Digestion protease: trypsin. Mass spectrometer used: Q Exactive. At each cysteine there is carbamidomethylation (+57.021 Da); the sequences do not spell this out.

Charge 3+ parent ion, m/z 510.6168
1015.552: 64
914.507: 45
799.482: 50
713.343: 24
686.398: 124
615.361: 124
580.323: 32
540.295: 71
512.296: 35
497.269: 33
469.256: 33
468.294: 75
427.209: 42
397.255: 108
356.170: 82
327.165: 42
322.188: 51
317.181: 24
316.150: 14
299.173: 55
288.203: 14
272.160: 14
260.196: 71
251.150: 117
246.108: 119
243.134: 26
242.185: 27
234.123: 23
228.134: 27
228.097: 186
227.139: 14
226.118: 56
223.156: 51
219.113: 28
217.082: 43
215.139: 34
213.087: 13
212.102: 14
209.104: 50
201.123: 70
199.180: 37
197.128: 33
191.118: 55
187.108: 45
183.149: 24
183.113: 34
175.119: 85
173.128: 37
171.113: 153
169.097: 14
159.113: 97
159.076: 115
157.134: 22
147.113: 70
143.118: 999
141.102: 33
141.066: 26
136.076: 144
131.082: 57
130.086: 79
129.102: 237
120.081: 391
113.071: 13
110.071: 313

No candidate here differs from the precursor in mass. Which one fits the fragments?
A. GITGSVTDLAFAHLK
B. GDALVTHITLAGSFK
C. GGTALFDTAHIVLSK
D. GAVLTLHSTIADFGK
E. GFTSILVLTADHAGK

Best fit: A

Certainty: 99%
Fragment annotation:
y1 147.113
y2 260.196
y3 397.255
y4 468.294
y5 615.361
y6 686.398
y7 799.482
y8 914.507
y9 1015.552
b2 171.113
b3 272.160
y1-H2O 129.102
y1-NH3 130.086
y2-H2O 242.185
b6-H2O 497.269
b8-H2O 713.343
a2 143.118
int TG-CO 131.082
int TG-H2O 141.066
int TG 159.076
int SV-CO 159.113
int SV-H2O 169.097
int VT-CO 173.128
int VT-H2O 183.113
int SV 187.108
int AF-CO 191.118
int IT-H2O 197.128
int VT 201.123
int AH 209.104
int IT 215.139
int TD 217.082
int AF 219.113
int HL-CO 223.156
int TGS-H2O 228.097
int TGS 246.108
int HL 251.150
int VTD 316.150
int AHL 322.188
int FAH 356.170
int AFAH 427.209
int FAHL 469.256
imm. H 110.071
imm. F 120.081